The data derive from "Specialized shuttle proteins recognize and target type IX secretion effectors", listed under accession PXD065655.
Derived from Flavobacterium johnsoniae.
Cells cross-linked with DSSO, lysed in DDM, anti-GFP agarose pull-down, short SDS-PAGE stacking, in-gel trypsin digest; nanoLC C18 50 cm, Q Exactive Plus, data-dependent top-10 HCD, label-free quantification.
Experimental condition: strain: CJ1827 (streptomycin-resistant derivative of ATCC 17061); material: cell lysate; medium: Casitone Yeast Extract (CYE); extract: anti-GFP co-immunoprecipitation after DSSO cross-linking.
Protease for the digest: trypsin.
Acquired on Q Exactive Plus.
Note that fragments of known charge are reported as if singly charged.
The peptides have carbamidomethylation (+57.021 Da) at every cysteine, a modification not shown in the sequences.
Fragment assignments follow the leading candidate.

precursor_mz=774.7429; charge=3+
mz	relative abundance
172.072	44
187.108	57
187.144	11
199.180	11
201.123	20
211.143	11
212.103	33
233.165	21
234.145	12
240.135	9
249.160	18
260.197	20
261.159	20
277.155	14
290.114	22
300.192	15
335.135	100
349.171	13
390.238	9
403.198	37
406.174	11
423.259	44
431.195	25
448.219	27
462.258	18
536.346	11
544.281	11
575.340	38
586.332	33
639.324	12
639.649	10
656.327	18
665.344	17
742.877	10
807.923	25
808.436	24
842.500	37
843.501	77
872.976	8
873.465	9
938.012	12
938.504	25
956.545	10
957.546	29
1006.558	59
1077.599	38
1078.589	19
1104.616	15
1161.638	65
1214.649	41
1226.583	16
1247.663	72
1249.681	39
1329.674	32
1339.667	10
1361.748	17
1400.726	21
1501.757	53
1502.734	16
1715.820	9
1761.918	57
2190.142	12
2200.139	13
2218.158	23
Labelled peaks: 172.072 is b2 | 260.197 is y2 | 335.135 is b3 | 390.238 is int(YLL) | 423.259 is y3 | 431.195 is b4-NH3 | 448.219 is b4 | 536.346 is y4 | 544.281 is b5-NH3 | 656.327 is y12-H2O++ | 665.344 is y12++ | 742.877 is y14-NH3++ | 807.923 is y15++ | 938.012 is y17++ | 1006.558 is y9 | 1077.599 is y10 | 1214.649 is y11 | 1329.674 is y12 | 1400.726 is y13 | 1501.757 is y14 | 1761.918 is y16
Possible sequences: {"GNYLLFLTADHAGAENVIYLK": "near certain"}
PTMs: none
Elemental formula: C108H164N26O31
Theoretical neutral mass: 2321.2056 Da
Error: +0.6 ppm
Bond coverage: 14 of 20